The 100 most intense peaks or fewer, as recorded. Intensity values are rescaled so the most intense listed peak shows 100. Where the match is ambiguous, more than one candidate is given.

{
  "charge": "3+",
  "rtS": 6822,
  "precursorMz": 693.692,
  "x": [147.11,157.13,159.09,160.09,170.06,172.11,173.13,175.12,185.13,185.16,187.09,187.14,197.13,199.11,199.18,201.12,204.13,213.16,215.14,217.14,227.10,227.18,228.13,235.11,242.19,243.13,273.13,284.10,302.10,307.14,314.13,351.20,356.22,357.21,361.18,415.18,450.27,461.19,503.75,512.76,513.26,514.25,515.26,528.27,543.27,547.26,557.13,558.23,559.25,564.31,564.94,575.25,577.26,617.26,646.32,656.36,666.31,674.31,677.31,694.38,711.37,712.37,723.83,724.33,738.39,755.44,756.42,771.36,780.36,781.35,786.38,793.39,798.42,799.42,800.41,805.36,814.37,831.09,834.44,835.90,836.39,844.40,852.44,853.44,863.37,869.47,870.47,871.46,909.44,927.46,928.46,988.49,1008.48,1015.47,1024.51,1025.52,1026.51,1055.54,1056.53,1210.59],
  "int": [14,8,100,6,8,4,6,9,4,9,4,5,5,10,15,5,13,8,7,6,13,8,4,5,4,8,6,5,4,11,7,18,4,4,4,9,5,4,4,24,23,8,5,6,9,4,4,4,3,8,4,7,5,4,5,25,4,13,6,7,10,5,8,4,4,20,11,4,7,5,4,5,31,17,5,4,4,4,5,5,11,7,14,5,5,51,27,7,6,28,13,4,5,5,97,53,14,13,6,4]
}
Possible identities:
1. KLN[Deamidated]GELVNWPESFNVFGK	0.98
Formula: C97H143N23O28 | Calculated mass: 2078.0473 Da | Intensity explained: 71% | Bonds covered: 15 of 17 | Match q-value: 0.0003 | From protein: 2-oxoglutarate dehydrogenase E1 component (sucA, A0ABM5LXN8) | Protein positions: 560-577 | Protein's organism: Bacillus atrophaeus | Precursor neutral mass: 2078.054 Da
Explained peaks: y1 +K 147.11, y2 +G 204.13, y3 +F 351.20, y4 +V 450.27, y5 +N 564.31, y6 +F 711.37, y7 +S 798.42, y8 +E 927.46, y9 +P 1024.51, y9^2+ 512.76, y10 +W 1210.59, b2 +KL 242.19, b3 +N[Deamidated] 357.21, b5 +GE 543.27, b6 +L 656.36, b7 +V 755.44, b8 +N 869.47, b9 +W 1055.54, b9^2+ 528.27, y8-H2O 909.44, y9-H2O^2+ 503.75, b4-NH3^2+ 199.11, b7-NH3 738.39, b8-NH3 852.44, LV-CO internal 185.16, LV internal 213.16, EL-CO internal 215.14, PE internal 227.10, SF internal 235.11, EL internal 243.13, N[Deamidated]GE internal 302.10, PES internal 314.13, FNV internal 361.18, LN[Deamidated]GE internal 415.18, PESFN internal 575.25, PESFNV internal 674.31, Imm-W 159.09, Imm-W isotope 160.09, y9^2+ isotope 513.26, y6 isotope 712.37, y7 isotope 799.42, b8-NH3 isotope 853.44, b8 isotope 870.47, y8 isotope 928.46, y9 isotope 1025.52

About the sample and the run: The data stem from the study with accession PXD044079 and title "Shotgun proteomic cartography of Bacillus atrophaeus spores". Species of origin: Bacillus atrophaeus ATCC 9372. Sample conditions: strain: ATCC 9372; material: spores; extract: SDS-PAGE single band, trypsin digest. The digestion used trypsin. Recorded on Q Exactive HF.